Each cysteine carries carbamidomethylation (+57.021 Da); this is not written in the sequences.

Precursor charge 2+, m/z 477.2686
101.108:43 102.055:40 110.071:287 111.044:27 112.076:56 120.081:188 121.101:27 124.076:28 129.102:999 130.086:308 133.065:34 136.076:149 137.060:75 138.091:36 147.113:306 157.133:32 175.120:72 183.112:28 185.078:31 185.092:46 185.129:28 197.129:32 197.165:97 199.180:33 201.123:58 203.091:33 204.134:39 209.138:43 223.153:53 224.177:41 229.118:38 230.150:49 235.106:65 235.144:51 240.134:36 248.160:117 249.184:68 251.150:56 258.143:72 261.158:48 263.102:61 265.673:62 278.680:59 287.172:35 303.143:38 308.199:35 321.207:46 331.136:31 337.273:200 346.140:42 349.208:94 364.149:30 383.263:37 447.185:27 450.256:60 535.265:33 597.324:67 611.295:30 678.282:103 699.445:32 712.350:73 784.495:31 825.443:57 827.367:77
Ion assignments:
y1-H2O: 129.102
y1-NH3: 130.086
y1: 147.113
immonium F: 120.081
y2: 248.160
y3: 349.208
y6: 712.350
y5: 597.324
y4: 450.256
y2-H2O: 230.150
a1: 101.108
internal DFT-H2O: 346.140
b2-H2O: 224.177
internal DFT: 364.149
Peptide: KLDFTTTK (0.99)
Chemical formula: C43H72N10O14 | Theoretical neutral mass: 952.5229 Da | Precursor mass error: -0.3 ppm | Bond coverage: 6 of 7 | From protein: Coatomer subunit alpha (alphaCOP, O77285) | Location: 346-353 | Taxon: Drosophila melanogaster | Residues the ladder does not order: K1-L2

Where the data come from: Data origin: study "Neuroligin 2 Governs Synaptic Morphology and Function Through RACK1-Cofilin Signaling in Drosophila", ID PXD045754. Source species: Drosophila melanogaster. The study asks how Drosophila Neuroligin 2 (DNlg2) controls F-actin assembly at the neuromuscular junction. Mass spectrometry was used to find DNlg2-interacting proteins. One experiment used GFP-Trap pull-down of EGFP-tagged DNlg2 against a GFP-only control. The other used GST pull-downs of the extracellular and intracellular DNlg2 fragments incubated with adult fly head lysate. Sample conditions: extract: affinity pull-down. Proteins were cut into peptides with trypsin. Note that the data were acquired on Q Exactive with HCD fragmentation.